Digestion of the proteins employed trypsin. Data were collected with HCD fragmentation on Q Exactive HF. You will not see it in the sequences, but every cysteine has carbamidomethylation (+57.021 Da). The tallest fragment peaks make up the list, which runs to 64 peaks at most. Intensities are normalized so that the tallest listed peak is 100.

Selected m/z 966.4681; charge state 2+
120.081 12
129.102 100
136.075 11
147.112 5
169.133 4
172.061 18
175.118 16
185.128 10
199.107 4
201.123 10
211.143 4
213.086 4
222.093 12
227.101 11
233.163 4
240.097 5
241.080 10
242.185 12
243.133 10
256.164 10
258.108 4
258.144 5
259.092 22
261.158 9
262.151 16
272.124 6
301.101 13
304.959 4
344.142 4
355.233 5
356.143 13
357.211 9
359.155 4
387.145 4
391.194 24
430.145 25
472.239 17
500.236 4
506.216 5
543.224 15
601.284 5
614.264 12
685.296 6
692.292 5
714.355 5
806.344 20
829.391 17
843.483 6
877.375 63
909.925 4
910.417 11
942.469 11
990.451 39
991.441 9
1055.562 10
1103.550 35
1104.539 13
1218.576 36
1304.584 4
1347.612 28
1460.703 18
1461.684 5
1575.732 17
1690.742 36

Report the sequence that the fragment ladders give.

With a charge of 2+, the precursor at m/z 966.4681 amounts to 1930.922 Da as a neutral molecule.

y ions: C-terminus first, starting mass water plus a proton (19.018):
y1 175.118: +156.100 = R
y2 262.151: +87.033 = S
y3 391.194: +129.043 = E
y4 506.216: +115.022 = D
y5 692.292: +186.076 = W
y6 806.344: +114.052 = N
y7 877.375: +71.031 = A
y8 990.451: +113.076 = L/I
y9 1103.550: +113.099 = L/I
y10 1218.576: +115.026 = D
y11 1347.612: +129.036 = E
y12 1460.703: +113.091 = L/I
y13 1575.732: +115.029 = D
y14 1690.742: +115.010 = D
Interval from the last y ion to the full peptide (MH+): 241.19 = maybe K + L/I; order not shown

b series, read from the N-terminus, starting from a proton (1.007):
b2 242.185: +241.178 = maybe K + L/I; order not shown
b3 357.211: +115.026 = D
b4 472.239: +115.028 = D
b6 714.355: +242.116 = maybe E + L/I, or N + Q; order not shown
b7 829.391: +115.036 = D
b8 942.469: +113.078 = L/I
b9 1055.562: +113.093 = L/I

These singly charged ions give only part of the sequence: [gap 241.178]DDLEDLLANWDESR. Any L could be I.

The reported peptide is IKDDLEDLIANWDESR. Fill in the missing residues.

IK accounts for the 241.178 gap (calc. 241.179).
Its calculated mass is 1930.927 Da, and the precursor gives 1930.922.

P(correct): 0.99
Ions assigned: {"175.118": "y1", "185.128": "internal IA", "242.185": "b2", "243.133": "internal LE", "262.151": "y2", "344.142": "internal DDL", "357.211": "b3", "359.155": "internal KDD", "391.194": "y3", "472.239": "b4", "506.216": "y4", "601.284": "y10-NH3++", "692.292": "y5", "714.355": "b6", "806.344": "y6", "829.391": "b7", "877.375": "y7", "909.925": "y15++", "942.469": "b8", "990.451": "y8", "1055.562": "b9", "1103.550": "y9", "1218.576": "y10", "1347.612": "y11", "1460.703": "y12", "1575.732": "y13", "1690.742": "y14"}